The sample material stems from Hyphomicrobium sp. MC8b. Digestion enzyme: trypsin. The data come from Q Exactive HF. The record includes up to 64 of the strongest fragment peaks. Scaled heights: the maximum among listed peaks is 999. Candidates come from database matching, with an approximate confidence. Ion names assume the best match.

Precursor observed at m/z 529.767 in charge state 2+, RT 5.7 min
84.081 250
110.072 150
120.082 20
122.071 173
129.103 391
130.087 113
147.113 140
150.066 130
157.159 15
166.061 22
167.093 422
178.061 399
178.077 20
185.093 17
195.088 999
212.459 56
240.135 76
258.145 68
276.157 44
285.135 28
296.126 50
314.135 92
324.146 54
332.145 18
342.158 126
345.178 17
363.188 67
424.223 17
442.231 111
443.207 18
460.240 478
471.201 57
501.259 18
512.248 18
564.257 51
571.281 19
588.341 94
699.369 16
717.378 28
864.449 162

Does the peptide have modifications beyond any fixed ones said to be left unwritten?
No.

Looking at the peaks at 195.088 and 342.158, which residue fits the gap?
The residue matching the gap of 147.070 is phenylalanine (F), residue mass 147.068.

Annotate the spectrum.
147.113 is y1 +K, 276.157 is y2 +E, 363.188 is y3 +S, 460.240 is y4 +P, 588.341 is y5 +K, 717.378 is y6 +E, 864.449 is y7 +F, 501.259 is y8^2 +H, 195.088 is b2 +GH, 342.158 is b3 +F, 471.201 is b4 +E, 129.103 is y1-18, 130.087 is y1-17, 258.145 is y2-18, 345.178 is y3-18, 442.231 is y4-18, 699.369 is y6-18, 324.146 is b3-18, 167.093 is a2, 443.207 is a4, 185.093 is int(PS), 285.135 is int(HF), 296.126 is int(PSE-18), 314.135 is int(PSE), 84.081 is imm. K-17, 110.072 is imm. H, 120.082 is imm. F

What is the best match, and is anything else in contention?
* GHFEKPSEK, probability 99%

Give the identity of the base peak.
m/z 195.088 is identified as b2, representing the first 2 residues (GH), charge 1+.

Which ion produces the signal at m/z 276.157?
Peak m/z 276.157 -> y2: the last 2 residues (EK), charge 1+.

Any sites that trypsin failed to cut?
There are none.